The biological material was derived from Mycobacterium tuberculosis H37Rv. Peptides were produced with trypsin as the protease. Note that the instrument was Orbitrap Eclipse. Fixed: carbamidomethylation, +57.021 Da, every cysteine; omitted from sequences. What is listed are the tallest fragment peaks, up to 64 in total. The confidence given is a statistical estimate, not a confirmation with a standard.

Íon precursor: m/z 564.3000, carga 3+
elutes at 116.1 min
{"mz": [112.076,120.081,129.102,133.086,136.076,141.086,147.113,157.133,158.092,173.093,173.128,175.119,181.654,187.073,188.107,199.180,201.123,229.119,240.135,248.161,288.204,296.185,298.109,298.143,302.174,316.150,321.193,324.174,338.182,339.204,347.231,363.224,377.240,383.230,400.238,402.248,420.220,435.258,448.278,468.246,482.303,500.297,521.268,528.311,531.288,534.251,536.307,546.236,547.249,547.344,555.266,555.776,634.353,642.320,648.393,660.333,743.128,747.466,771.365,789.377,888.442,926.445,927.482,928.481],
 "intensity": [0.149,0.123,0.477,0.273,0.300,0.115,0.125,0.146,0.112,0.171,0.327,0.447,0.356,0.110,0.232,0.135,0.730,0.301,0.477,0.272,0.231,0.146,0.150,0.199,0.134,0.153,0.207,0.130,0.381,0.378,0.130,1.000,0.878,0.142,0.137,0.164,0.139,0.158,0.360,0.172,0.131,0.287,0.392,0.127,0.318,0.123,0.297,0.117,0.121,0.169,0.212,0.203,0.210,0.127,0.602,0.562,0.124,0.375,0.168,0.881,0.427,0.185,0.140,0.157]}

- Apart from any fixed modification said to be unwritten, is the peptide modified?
  No, there is none to report.

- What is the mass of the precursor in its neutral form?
  By the relation M = (m/z − 1.00728) × 3, M is 1689.878 Da.

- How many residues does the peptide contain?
  17 residues.

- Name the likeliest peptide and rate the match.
  VESIADGGSQVTVTVTK
Reliability: 0.99

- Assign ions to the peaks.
  - y1-H2O, 129.102
- y1, 147.113
- a2, 201.123
- b2, 229.119
- y2, 248.161
- b3-H2O, 298.143
- b3, 316.150
- y3, 347.231
- y4, 448.278
- y5, 547.344
- y6, 648.393
- y7, 747.466

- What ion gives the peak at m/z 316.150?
  m/z 316.150 represents b3, namely the first 3 residues (VES), charge 1+.

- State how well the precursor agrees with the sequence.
  The calculated value is m/z 564.3001, and the resulting error is -0.2 ppm.